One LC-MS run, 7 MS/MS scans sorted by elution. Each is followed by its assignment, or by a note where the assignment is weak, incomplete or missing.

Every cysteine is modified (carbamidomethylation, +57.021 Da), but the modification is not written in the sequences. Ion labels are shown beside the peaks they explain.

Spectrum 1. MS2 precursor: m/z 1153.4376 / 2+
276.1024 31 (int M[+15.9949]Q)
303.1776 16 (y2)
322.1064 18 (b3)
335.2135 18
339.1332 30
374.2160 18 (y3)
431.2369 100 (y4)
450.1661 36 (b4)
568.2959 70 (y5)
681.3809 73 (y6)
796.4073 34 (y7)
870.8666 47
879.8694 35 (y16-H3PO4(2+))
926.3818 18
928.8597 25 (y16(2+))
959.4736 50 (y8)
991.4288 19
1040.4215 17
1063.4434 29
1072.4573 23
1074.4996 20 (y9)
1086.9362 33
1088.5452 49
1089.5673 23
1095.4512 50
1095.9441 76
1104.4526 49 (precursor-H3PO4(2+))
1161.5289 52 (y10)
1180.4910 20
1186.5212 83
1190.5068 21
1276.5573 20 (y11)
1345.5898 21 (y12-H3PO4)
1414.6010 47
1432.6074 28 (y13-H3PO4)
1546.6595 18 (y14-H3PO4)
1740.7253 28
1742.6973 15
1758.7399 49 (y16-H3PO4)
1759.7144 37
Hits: {"SSM[+15.9949]QPDNSS[+79.9663]DSDYDLHGAQR": "90%", "SSM[+15.9949]QPDNS[+79.9663]SDSDYDLHGAQR": "5%"}
Same sequence; the site is what is uncertain.

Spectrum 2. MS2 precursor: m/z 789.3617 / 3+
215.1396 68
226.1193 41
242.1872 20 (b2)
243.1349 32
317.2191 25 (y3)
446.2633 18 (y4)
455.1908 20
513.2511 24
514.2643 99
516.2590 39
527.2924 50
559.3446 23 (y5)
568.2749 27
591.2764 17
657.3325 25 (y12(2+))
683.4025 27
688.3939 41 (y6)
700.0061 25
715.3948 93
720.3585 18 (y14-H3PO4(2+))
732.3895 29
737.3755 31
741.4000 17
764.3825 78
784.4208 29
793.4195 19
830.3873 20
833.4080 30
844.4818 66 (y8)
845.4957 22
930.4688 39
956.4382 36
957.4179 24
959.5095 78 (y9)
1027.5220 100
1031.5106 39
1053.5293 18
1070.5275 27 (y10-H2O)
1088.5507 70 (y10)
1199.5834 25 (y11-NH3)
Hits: {"IKNENTEGS[+79.9663]PQEDGVELEGLK": "90%", "IKNENT[+79.9663]EGSPQEDGVELEGLK": "10%"}
Same sequence; the site is what is uncertain.

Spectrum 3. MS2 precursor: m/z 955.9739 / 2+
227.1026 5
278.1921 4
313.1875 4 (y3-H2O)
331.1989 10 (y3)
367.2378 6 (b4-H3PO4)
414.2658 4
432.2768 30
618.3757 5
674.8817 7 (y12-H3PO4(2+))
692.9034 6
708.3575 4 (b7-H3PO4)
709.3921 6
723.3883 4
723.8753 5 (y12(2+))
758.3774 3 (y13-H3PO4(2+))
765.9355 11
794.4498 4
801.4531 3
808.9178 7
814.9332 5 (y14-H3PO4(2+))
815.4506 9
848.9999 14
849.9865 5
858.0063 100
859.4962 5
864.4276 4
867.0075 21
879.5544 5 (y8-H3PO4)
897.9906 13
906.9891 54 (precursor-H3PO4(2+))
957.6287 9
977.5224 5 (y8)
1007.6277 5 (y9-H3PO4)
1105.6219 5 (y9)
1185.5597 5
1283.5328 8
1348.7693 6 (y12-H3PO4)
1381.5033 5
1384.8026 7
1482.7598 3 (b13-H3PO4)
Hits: {"LALS[+79.9663]PEDKPIRLS[+79.9663]PSK": "85%", "other": "15%"}

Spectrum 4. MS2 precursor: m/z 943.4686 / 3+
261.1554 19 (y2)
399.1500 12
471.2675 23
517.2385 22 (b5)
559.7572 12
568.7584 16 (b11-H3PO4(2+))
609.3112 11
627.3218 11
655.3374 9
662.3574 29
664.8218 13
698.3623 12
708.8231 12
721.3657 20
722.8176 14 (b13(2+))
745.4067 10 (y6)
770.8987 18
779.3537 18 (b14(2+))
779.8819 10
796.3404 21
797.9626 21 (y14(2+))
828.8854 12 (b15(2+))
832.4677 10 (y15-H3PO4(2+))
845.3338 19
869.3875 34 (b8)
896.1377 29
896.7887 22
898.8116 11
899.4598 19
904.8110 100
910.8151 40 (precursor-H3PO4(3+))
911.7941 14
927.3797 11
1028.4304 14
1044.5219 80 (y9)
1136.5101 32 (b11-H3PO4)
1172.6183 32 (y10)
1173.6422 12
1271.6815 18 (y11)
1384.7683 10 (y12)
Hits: {"RTGSDHTNPTS[+79.9663]PLLVKPSDLLEENK": "90%"}

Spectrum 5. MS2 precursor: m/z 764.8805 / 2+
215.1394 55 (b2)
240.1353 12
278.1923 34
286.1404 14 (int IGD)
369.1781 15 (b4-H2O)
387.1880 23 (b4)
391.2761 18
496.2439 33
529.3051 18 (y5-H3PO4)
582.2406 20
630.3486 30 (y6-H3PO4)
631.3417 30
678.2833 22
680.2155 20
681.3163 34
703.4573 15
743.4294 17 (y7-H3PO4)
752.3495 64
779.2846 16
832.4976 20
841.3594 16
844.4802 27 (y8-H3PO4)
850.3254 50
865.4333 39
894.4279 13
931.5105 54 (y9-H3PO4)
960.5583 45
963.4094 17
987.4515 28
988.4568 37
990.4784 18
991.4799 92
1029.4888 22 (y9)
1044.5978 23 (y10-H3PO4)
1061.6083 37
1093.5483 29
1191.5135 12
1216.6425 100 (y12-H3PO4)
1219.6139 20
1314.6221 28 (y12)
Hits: {"TIGDLSTLTAS[+79.9663]EIK": "70%", "TIGDLSTLT[+79.9663]ASEIK": "25%"}
Same sequence; the site is what is uncertain.

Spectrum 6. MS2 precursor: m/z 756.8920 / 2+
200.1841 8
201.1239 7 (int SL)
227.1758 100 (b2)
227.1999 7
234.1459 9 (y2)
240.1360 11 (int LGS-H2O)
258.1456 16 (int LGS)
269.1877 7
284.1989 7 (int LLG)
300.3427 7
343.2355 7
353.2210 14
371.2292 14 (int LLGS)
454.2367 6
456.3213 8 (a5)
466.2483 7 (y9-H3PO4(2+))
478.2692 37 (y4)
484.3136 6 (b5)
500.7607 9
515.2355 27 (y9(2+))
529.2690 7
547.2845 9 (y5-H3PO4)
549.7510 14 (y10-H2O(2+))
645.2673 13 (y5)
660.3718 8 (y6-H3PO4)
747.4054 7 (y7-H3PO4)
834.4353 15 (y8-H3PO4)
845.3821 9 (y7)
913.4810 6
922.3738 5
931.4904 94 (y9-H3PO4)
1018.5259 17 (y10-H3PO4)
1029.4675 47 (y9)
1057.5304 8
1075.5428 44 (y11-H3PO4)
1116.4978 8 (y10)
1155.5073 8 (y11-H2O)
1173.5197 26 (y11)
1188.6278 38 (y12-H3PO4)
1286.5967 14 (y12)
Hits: {"LLLGSPSSLS[+79.9663]PFSK": "99%"}

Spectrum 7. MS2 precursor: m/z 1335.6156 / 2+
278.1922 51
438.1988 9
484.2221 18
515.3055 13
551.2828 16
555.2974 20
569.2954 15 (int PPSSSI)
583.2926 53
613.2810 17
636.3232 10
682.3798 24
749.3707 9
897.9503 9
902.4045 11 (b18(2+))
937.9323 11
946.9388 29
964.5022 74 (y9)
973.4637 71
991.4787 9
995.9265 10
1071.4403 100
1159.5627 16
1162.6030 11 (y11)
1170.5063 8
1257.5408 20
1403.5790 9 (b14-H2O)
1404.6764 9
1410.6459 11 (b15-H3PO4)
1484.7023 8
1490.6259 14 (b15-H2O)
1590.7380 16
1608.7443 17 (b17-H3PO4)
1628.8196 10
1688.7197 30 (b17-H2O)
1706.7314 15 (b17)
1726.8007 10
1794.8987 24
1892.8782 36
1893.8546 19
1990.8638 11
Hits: {"S[+79.9663]NSSGNLHMAGLTASPTPPSSSIITY": "25%", "SNSSGNLHMAGLTAS[+79.9663]PTPPSSSIITY": "15%", "SNSSGNLHMAGLT[+79.9663]ASPTPPSSSIITY": "10%", "other": "50%"}
Same sequence; the site is what is uncertain.

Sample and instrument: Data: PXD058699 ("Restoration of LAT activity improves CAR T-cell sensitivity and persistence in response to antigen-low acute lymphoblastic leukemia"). This sample is of Homo sapiens origin. Experimental condition: strain: Jurkat (CD22BBz CAR clone) co-incubated with NALM6; material: cells; time: 15 min co-incubation; extract: phosphopeptides (TiO2 and Fe-NTA enrichment); fraction: high pH fraction 6. Proteolysis was carried out with trypsin. Measured on Q Exactive HF-X (HCD).